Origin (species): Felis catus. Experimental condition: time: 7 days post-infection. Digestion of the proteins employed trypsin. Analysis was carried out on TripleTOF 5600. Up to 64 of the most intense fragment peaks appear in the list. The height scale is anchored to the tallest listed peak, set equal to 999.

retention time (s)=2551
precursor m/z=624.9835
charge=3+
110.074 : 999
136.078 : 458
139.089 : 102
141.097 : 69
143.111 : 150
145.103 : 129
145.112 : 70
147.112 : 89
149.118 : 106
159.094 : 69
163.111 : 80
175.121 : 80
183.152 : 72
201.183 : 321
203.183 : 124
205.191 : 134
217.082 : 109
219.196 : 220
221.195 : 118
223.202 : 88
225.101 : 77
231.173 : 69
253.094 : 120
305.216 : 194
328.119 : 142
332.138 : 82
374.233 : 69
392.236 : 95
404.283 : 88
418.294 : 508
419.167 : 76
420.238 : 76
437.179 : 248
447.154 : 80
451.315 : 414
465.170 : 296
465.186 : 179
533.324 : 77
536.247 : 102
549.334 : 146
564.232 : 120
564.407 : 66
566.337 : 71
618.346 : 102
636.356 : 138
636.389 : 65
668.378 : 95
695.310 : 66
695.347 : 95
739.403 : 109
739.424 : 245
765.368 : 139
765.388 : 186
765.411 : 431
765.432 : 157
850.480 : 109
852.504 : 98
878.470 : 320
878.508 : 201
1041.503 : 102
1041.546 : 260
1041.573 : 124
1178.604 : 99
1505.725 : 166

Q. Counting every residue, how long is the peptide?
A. It contains 13 residues.

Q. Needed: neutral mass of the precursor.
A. Neutral mass = 3 × (m/z − 1.00728) = 1871.929 Da.

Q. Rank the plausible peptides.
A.
#1 [iTRAQ8plex]-LMSELYHPDDHVL (confidence 0.99)

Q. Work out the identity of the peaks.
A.
ion	m/z
immonium H	110.07
b1	418.29
immonium Y	136.08
b4	765.41
internal-HPDD	465.17
b6	1041.55
b5	878.51
b10	1505.73
b2	549.33
b7	1178.60
y6	695.35
y2	231.17

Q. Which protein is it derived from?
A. Translation initiation factor eIF2B subunit beta (EIF2B2, A0ABI7YB33), residues 391 to 403.